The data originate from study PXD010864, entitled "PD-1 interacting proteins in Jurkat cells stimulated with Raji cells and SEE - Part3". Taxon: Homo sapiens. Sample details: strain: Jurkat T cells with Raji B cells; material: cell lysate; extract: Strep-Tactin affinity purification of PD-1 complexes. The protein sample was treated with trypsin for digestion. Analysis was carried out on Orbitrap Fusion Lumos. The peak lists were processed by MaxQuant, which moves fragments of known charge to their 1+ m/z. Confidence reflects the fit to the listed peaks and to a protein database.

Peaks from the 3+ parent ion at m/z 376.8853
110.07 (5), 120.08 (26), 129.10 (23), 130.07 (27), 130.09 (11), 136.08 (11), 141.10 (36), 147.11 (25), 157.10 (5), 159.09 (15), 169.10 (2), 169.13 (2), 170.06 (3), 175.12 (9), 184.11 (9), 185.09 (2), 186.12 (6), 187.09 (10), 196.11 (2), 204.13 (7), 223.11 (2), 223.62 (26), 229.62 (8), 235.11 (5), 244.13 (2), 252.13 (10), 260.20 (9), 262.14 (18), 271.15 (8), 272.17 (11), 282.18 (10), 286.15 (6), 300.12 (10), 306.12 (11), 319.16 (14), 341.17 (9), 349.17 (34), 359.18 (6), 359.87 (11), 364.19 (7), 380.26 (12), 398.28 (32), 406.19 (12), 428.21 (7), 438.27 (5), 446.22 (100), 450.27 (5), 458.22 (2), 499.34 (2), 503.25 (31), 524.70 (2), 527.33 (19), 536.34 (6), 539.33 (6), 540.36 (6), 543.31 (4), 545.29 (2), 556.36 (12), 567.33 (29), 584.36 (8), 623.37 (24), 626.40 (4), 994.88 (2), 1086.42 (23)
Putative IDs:
#1 [Carbamidomethyl]-KLVWVPSDK (prob. 80%)
#2 K[Carbamidomethyl]LVWVPSDK (prob. 10%)
Protein: Myosin-9 (MYH9, P35579)
Location: 30-38
Taxon: Homo sapiens
Neutral mass: 1127.634 Da
Peak labels (top candidate):
129.10  y1-H2O
130.09  y1-NH3
141.10  b2-H2O(2+)
147.11  y1
157.10  internal-PS-CO
159.09  imm. W
185.09  internal-PS
186.12  b1
223.62  y4(2+)
244.13  y2-H2O
262.14  y2
282.18  b2-NH3
286.15  internal-VW
300.12  internal-PSD
349.17  y3
380.26  b3-H2O
398.28  b3
428.21  y4-H2O
446.22  y4
545.29  y5
556.36  a4
567.33  b4-NH3
584.36  b4